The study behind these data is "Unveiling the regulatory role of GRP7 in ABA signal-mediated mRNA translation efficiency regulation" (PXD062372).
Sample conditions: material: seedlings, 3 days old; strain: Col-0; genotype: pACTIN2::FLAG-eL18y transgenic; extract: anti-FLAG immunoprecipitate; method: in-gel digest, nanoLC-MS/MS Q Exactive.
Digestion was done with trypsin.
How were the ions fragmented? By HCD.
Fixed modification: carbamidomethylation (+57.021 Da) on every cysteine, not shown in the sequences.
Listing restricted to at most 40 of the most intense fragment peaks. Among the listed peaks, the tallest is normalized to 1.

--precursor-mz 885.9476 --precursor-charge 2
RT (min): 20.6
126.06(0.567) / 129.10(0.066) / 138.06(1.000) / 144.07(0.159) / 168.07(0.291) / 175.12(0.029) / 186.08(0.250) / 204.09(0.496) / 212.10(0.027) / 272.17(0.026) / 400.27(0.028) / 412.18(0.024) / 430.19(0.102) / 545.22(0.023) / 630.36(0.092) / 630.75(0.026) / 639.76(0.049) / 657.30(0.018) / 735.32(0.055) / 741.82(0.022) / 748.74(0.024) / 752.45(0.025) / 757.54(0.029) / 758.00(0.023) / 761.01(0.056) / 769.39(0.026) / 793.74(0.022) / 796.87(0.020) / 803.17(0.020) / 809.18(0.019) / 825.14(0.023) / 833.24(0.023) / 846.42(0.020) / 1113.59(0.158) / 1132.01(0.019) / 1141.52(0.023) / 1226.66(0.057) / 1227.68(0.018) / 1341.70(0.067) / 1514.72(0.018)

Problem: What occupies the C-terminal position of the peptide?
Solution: Arginine, R.

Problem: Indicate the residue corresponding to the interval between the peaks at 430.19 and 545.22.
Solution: The interval measures 115.03 and matches aspartate (D), residue mass 115.03.

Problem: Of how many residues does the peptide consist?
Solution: Number of residues: 16.

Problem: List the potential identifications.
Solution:
1) KGEN[Deamidated]DLPGLTDTEKPR [98%]

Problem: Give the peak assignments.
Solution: 1113.59 (y10) | 430.19 (b4) | 630.36 (y5) | 1341.70 (y12) | 1226.66 (y11) | 175.12 (y1) | 400.27 (y3) | 272.17 (y2) | 412.18 (b4-H2O) | 545.22 (b5)

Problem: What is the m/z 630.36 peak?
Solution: The ion y5 gives the peak at m/z 630.36; it corresponds to the last 5 residues (TEKPR), charge 1+.